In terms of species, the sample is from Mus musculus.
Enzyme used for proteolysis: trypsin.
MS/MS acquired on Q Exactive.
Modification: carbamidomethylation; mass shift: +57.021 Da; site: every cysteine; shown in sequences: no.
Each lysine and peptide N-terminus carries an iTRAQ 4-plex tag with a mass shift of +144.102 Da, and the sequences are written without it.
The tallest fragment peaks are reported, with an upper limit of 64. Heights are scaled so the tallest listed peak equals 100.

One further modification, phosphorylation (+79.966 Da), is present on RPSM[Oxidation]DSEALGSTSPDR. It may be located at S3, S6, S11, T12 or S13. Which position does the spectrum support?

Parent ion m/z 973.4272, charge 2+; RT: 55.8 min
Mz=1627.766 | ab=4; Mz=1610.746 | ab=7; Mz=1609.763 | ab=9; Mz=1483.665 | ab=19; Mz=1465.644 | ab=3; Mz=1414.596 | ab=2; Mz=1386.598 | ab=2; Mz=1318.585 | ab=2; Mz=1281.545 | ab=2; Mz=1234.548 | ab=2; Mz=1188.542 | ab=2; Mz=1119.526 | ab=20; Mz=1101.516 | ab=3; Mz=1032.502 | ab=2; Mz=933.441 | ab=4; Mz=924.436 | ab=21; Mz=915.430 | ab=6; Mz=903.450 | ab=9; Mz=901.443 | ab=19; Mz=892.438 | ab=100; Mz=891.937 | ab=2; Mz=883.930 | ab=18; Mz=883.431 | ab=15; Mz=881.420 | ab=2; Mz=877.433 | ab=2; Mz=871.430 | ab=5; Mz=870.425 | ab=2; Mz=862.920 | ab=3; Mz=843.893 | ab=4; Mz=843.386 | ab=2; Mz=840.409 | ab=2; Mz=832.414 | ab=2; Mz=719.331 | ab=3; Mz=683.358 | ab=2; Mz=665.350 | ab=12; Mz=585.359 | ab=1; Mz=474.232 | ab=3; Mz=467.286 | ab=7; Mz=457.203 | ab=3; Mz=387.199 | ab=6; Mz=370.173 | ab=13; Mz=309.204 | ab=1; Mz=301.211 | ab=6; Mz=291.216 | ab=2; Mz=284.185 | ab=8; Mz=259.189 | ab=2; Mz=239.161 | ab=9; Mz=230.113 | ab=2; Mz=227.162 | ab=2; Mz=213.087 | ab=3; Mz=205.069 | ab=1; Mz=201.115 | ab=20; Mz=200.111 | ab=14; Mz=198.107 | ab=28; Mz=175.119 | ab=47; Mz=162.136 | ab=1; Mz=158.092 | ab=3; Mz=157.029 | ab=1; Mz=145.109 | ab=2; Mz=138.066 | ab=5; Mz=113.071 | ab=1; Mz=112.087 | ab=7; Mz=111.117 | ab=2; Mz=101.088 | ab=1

S3 is the modified position, so the peptide reads RPS[Phospho]M[Oxidation]DSEALGSTSPDR. With the modification on S3 there is a fit to y11 at 1119.526 and y12 at 1234.548; with it on S6 there is not. The signal assigned to y7 at 719.331, y9 at 903.450 and y11 at 1119.526 is compatible with S3 and not with S11. With the modification on S3 there is a fit to y7 at 719.331, y9 at 903.450 and y11 at 1119.526; with it on T12 there is not.

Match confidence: 99%
Peak annotations: 112.087 [immonium R-NH3]; 145.109 [tag ion]; 158.092 [y1-NH3]; 175.119 [y1]; 301.211 [b1]; 370.173 [y3-NH3]; 387.199 [y3]; 457.203 [y4-NH3]; 467.286 [b3-H3PO4]; 474.232 [y4]; 719.331 [y7]; 832.414 [y8]; 903.450 [y9]; 924.436 [precursor-H3PO4 2+]; 1032.502 [y10]; 1101.516 [y11-H2O]; 1119.526 [y11]; 1234.548 [y12]